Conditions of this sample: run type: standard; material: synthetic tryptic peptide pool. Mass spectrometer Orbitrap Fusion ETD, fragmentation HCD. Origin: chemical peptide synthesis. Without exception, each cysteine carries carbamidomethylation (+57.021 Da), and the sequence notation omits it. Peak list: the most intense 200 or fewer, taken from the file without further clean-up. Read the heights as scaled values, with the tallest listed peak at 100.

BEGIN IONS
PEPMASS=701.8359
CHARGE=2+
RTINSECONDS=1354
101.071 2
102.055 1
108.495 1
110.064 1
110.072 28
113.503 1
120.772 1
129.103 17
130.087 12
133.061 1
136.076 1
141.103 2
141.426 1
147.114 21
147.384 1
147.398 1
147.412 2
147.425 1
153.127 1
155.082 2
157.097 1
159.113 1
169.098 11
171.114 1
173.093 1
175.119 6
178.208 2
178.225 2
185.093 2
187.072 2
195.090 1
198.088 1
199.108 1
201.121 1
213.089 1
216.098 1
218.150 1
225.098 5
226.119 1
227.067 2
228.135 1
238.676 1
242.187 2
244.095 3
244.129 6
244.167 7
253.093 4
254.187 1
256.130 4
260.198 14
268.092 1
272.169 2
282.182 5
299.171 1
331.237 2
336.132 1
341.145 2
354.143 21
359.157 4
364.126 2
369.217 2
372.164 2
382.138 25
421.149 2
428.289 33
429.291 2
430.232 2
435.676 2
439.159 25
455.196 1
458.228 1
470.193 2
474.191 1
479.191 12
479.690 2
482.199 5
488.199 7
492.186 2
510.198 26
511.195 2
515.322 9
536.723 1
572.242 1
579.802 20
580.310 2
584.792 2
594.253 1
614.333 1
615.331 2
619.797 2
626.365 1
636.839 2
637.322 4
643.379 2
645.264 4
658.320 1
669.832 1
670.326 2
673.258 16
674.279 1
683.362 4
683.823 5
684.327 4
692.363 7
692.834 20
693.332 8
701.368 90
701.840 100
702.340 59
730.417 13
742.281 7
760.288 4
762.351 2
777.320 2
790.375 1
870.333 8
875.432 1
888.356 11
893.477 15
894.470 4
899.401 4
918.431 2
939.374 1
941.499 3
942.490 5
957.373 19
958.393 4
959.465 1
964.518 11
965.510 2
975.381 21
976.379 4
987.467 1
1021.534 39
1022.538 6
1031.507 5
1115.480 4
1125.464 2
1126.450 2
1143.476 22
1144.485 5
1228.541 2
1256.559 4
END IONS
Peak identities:
mz,ion
101.07,Imm-Q
102.06,a1
110.07,Imm-H
129.10,y1-H2O
130.09,y1-NH3
136.08,Imm-Y
141.10,internal PA-CO
147.11,y1
157.10,internal SP-CO
169.10,internal PA
185.09,internal SP
195.09,internal HG
198.09,internal SQ-H2O
216.10,internal SQ
225.10,internal DH-CO
227.07,b2-H2O
242.19,y2-H2O
253.09,internal DH
256.13,internal SPA
260.20,y2
282.18,internal PAI
331.24,y3
354.14,a3
364.13,b3-H2O
369.22,internal SPAI
382.14,b3
421.15,b4-H2O
428.29,y4
429.29,y4 iso1
435.68,b8-H2O(2+)
439.16,b4
479.19,b9-H2O(2+)
479.69,b9-H2O(2+) iso1
482.20,a5
488.20,b9(2+)
492.19,b5-H2O
510.20,b5
511.20,b5 iso1
515.32,y5
536.72,b10(2+)
572.24,b11(2+)
579.80,y11(2+)
580.31,y11(2+) iso1
637.32,y12(2+)
643.38,y6
645.26,a6
673.26,b6
692.83,precursor-H2O(2+)
693.33,precursor-H2O(2+) iso1
701.84,precursor(2+)
702.34,precursor(2+) iso1
730.42,y7
742.28,b7-H2O
760.29,b7
870.33,b8-H2O
888.36,b8
893.48,y8
894.47,y8 iso1
957.37,b9-H2O
964.52,y9
965.51,y9 iso1
975.38,b9
976.38,b9 iso1
1021.53,y10
1022.54,y10 iso1
1115.48,a11
1125.46,b11-H2O
1126.45,b11-NH3
1143.48,b11
1144.49,b11 iso1
1256.56,b12
Ranked matches:
  (+42.01)-SDHGAYSQSPAIK 85%
Modifications: acetylation on the N-terminus; Calculated monoisotopic mass: 1401.6525 Da; Mass error: +3.4 ppm; Share of listed intensity explained: 76%; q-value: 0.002